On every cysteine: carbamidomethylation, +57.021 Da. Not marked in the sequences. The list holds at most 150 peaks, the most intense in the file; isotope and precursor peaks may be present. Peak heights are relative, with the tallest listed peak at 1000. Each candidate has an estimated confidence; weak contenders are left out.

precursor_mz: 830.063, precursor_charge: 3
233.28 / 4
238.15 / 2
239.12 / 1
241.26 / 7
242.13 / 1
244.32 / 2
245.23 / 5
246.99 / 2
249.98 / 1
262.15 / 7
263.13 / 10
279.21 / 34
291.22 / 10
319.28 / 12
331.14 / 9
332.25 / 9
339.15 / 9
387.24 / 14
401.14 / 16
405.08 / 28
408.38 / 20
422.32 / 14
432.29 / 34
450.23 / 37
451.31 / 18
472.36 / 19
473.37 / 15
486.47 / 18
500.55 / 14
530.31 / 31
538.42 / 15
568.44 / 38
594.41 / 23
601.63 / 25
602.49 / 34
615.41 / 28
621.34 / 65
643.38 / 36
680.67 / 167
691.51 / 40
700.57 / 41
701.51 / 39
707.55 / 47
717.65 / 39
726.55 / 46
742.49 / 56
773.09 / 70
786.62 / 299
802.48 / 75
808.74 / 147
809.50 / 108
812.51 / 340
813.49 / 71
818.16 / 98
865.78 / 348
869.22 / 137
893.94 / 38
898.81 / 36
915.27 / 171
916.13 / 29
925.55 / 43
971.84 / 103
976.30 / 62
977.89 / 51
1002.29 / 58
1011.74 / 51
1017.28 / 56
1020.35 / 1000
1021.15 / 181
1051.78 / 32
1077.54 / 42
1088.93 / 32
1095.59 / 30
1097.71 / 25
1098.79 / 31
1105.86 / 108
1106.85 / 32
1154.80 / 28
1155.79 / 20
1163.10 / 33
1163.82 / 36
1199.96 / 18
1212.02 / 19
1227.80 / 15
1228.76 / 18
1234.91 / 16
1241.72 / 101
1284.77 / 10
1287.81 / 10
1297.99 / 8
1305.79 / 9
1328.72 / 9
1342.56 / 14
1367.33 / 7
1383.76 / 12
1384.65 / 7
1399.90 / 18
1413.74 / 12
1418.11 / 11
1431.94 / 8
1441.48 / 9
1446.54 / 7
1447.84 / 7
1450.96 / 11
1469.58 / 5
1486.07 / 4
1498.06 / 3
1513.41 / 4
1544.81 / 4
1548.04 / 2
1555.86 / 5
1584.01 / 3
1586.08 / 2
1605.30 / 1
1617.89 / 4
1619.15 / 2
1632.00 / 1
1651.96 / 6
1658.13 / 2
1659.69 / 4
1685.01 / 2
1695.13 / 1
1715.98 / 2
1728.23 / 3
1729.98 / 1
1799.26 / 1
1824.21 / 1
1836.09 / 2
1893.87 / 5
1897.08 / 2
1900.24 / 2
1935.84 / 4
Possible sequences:
1. YDGNPLVNAMCVGVINHDMIQK (near certain, 99%)
Molecular formula: C106H170N30O33S3; Calculated mass: 2487.1709 Da; Share of listed intensity explained: 44%; Protein match: Phosphoribosylformylglycinamidine synthase subunit PurL (purL, A6QFS7); Residues: 180-201; Measured neutral mass: 2487.167 Da; Order taken from the database: Y1-D2, G3-N4, C11-G13, V14-I15, N16-K22
Assigned peaks: 279.21 b2 | 432.29 b4-H2O | 450.23 b4 | 530.31 b5-NH3 | 643.38 b6-NH3 | 680.67 y18³⁺ | 707.55 y12²⁺ | 742.49 b7-NH3 | 773.09 y13²⁺ | 802.48 b15²⁺ | 808.74 y14²⁺ | 865.78 y15²⁺ | 915.27 y16²⁺ | 971.84 y17²⁺ | 1020.35 y18²⁺ | 1097.71 y9 | 1105.86 y20²⁺

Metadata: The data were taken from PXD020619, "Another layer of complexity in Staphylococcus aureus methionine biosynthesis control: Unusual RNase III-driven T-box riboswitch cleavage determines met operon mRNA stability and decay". Source species: Staphylococcus aureus subsp. aureus str. Newman. Conditions of this sample: strain: Newman; material: cells; medium: chemically defined medium without methionine; treatment: methionine addition after methionine deprivation; dose: 10 mM methionine. The peptides result from digestion with trypsin. Fragments were measured at unit resolution, so match them within 0.5 m/z.